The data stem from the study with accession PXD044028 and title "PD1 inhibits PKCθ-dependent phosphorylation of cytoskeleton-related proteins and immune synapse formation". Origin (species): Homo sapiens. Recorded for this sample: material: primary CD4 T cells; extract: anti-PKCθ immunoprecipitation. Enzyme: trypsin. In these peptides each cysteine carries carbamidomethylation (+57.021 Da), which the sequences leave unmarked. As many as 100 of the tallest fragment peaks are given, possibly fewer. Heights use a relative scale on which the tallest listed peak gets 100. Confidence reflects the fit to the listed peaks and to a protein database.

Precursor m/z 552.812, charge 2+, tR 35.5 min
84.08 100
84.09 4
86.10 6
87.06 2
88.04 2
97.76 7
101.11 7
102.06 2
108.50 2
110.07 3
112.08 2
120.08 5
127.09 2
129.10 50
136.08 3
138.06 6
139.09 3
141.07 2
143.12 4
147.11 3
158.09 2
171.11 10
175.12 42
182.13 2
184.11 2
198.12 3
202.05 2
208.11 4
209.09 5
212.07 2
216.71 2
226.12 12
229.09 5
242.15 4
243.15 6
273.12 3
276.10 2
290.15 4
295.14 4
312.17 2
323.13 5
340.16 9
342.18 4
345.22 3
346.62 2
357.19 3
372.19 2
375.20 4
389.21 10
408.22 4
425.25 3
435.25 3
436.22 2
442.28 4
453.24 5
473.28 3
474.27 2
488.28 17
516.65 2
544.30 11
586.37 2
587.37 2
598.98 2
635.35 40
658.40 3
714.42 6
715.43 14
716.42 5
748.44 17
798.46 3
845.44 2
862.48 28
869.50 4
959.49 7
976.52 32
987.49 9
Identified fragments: Imm-K-NH3 = 84.08; Imm-L/I = 86.10; Imm-N = 87.06; Imm-D = 88.04; a(1) = 101.11; Imm-F = 120.08; y(1)-NH3 = 158.09; y(1) = 175.12; b(2)-NH3 = 226.12; internal-NN = 229.09; b(2) = 243.15; y(2)-NH3 = 273.12; y(2) = 290.15; b(3)-NH3 = 340.16; internal-NNL = 342.18; b(3) = 357.19; y(3)-NH3 = 372.19; internal-NLF = 375.20; y(3) = 389.21; b(4)-NH3 = 453.24; internal-NLFV = 474.27; y(4) = 488.28; p-NH3 2+ = 544.30; y(5) = 635.35; y(6) = 748.44; y(7) = 862.48; y(8)-NH3 = 959.49; y(8) = 976.52
Shortlist: {"KNNLFVVDR": "almost certain"}
Formula: C49H81N15O14 | Monoisotopic mass: 1103.6087 Da | Cleavages seen: 8 of 8 | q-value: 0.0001 | Neutral mass: 1103.609 Da | Stretches of unproven order: none